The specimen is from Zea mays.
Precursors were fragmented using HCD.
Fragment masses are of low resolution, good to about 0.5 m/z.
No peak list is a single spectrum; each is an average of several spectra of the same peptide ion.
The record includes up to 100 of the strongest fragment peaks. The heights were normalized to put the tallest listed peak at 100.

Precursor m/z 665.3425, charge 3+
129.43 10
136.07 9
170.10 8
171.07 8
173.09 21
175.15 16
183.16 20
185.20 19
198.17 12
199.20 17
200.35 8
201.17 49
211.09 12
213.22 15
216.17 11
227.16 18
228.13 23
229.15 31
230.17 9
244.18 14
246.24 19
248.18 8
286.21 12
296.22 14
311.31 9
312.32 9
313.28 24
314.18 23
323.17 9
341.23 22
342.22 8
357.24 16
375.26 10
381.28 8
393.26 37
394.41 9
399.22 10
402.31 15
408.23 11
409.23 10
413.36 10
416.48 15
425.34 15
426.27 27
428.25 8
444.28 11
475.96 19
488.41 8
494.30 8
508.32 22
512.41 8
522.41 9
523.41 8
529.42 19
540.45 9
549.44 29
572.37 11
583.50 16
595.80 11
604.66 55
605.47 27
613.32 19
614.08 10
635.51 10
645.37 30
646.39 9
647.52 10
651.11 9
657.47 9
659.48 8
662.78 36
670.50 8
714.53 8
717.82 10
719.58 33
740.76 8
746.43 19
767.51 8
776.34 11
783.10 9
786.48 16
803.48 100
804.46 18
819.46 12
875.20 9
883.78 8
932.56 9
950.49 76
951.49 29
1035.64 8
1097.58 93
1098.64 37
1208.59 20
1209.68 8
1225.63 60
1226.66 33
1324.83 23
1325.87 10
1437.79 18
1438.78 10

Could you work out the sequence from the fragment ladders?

The neutral mass of the precursor (m/z 665.3425, 3+) is 1993.006 Da.

y ladder from the C-terminus, baseline water + proton = 19.018:
y1 175.15: +156.13 = R
y2 246.24: +71.09 = A
y3 393.26: +147.02 = F
y4 508.32: +115.06 = D
y5 645.37: +137.05 = H
y6 746.43: +101.06 = T
y7 803.48: +57.05 = G
y8 950.49: +147.01 = F
y9 1097.58: +147.09 = F
y10 1225.63: +128.05 = K/Q
y11 1324.83: +99.20 = V
y12 1437.79: +112.96 = L/I
Subtracting the last y ion from MH+: 556.22 = a gap that this step does not resolve

b ladder as read from the N-terminus, with a proton (1.007) as the base:
b2 229.15: +228.14 = a gap, perhaps D + L/I, or E + V, or M + P, or N + N
b3 357.24: +128.09 = K/Q
b4 444.28: +87.04 = S
b6 670.50: +226.22 = a gap, perhaps E + P, or L/I + L/I

Given the precursor mass, the b ion at 444.28 and the y ion at 1437.79 break bonds that are 112.95 apart: L/I

What the steps support is [228.14](K/Q)SLLV(K/Q)FFGTHDFAR; they leave the rest open. L stands for leucine or isoleucine, which have the same mass.

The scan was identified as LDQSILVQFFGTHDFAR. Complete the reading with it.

The gap of 228.14 is LD, calculated 228.111.
Calculated mass 1993.006 Da; observed 1993.006 Da.

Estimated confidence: high, 99%
Fragment matches: 175.15 (y1), 201.17 (a2), 229.15 (b2), 246.24 (y2), 323.17 (y5^2), 357.24 (b3), 375.26 (y3-H2O), 393.26 (y3), 394.41 (y3 isotope), 402.31 (y7^2), 426.27 (b4-H2O), 444.28 (b4), 475.96 (y8^2), 508.32 (y4), 549.44 (y9^2), 613.32 (y10^2), 645.37 (y5), 646.39 (y5 isotope), 659.48 (precursor-H2O^3), 662.78 (y11^2), 670.50 (b6), 719.58 (y12^2), 746.43 (y6), 803.48 (y7), 804.46 (y7 isotope), 819.46 (y14^2), 883.78 (y15^2), 950.49 (y8), 951.49 (y8 isotope), 1097.58 (y9), 1098.64 (y9 isotope), 1208.59 (y10-NH3), 1209.68 (y10-NH3 isotope), 1225.63 (y10), 1226.66 (y10 isotope), 1324.83 (y11), 1325.87 (y11 isotope), 1437.79 (y12), 1438.78 (y12 isotope)